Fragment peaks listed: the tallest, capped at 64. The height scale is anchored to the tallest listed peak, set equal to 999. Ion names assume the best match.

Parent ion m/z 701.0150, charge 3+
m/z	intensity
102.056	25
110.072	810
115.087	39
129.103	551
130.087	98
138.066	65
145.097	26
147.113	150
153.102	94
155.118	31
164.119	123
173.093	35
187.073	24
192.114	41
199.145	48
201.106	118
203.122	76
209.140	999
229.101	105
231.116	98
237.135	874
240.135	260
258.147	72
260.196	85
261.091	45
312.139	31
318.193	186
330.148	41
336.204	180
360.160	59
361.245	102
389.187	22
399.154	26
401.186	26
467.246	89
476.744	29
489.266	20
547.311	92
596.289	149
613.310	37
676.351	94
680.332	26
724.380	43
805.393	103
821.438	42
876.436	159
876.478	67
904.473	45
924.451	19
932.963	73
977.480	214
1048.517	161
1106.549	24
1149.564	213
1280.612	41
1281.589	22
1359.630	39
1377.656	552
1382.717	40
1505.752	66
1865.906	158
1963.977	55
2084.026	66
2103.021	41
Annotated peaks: 147.113 = y1 +K; 260.196 = y2 +L; 361.245 = y3 +T; 547.311 = y5 +GE; 676.351 = y6 +E; 805.393 = y7 +E; 876.436 = y8 +A; 977.480 = y9 +T; 1048.517 = y10 +A; 1149.564 = y11 +T; 1280.612 = y12 +M; 1377.656 = y13 +P; 1505.752 = y14 +K; 932.963 = y17(2+) +VME; 1963.977 = y18 +V; 237.135 = b2 +HV; 336.204 = b3 +V; 467.246 = b4 +M; 596.289 = b5 +E; 724.380 = b6 +K; 821.438 = b7 +P; 476.744 = b8(2+) +M; 613.310 = b11(2+) +TAT; 129.103 = y1-18; 130.087 = y1-17; 1359.630 = y13-18; 680.332 = y13-18(2+); 924.451 = y17-17(2+); 318.193 = b3-18; 1106.549 = b10-18; 209.140 = a2; 145.097 = internal-TA-28; 173.093 = internal-TA; 187.073 = internal-EG; 199.145 = internal-VV; 201.106 = internal-PM-28; 203.122 = internal-VM-28; 229.101 = internal-PM; 231.116 = internal-VM; 240.135 = internal-EK-18; 258.147 = internal-EK; 261.091 = internal-ME; 312.139 = internal-PMT-18; 330.148 = internal-PMT; 360.160 = internal-VME; 389.187 = internal-MEK; 401.186 = internal-PMTA; 102.056 = immonium E; 110.072 = immonium H
Best match: HVVMEKPMTATAEEGETLK
Est. probability: 0.99
Modified residues: none | Calculated monoisotopic mass: 2100.0231 Da | Precursor error: +0.0 ppm | Backbone bonds with an ion: 17 of 18 | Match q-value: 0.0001 | From protein: scyllo-inositol 2-dehydrogenase (NADP(+)) IolW (iolW, O32223) | Organism: Bacillus subtilis | Neutral mass: 2100.023 Da | Order not shown by the fragments: G15-E16

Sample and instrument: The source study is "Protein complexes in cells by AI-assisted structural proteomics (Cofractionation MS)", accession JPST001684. The sample is from Bacillus subtilis subsp. subtilis str. 168. Experimental condition: strain: 168. Proteins were digested with trypsin. Mass spectrometer used: Q Exactive.